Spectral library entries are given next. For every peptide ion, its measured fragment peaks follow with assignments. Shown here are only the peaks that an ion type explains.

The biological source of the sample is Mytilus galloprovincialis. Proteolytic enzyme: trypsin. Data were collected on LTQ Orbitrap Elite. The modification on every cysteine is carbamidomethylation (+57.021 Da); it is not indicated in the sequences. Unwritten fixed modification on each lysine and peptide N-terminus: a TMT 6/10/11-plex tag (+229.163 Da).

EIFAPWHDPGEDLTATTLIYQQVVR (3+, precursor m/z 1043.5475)
110.071	430	H immonium
230.170	58	intact tag
253.093	109	internal-HD
359.212	175	b1
399.151	113	internal-DPGE
472.297	173	b2
619.363	403	b3
662.405	90	a4
690.401	999	b4
792.432	90	y6
905.525	71	y7
945.542	110	a6
973.532	284	b6
1119.642	121	y9
1220.689	197	y10
1225.616	126	b8
1291.729	360	y11
1392.784	310	y12
1505.859	242	y13
1620.879	273	y14
Chance of being right: 0.99

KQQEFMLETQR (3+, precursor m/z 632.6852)
120.080	143	F immonium
158.092	135	y1-NH3
175.118	651	y1
230.170	999	intact tag
286.151	159	y2-NH3
387.198	150	y3-NH3
404.225	358	y3
533.265	188	y4
625.850	203	b6²⁺
646.353	270	y5
682.393	246	b7²⁺
777.393	200	y6
924.458	478	y7
1053.501	506	y8
1181.554	184	y9
1309.610	336	y10
Chance of being right: 0.99

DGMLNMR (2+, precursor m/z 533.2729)
104.053	244	M immonium
112.087	119	R-NH3 immonium
157.108	79	y1-H2O
158.092	127	y1-NH3
175.119	617	y1
230.170	462	intact tag
289.133	86	y2-NH3
306.160	72	y2
345.196	158	b1
402.219	237	b2
403.175	154	y3-NH3
420.202	118	y3
505.264	174	a3
618.349	156	a4
646.343	529	b4
664.329	80	y5
721.348	999	y6
732.392	110	a5
760.387	485	b5
Chance of being right: 0.95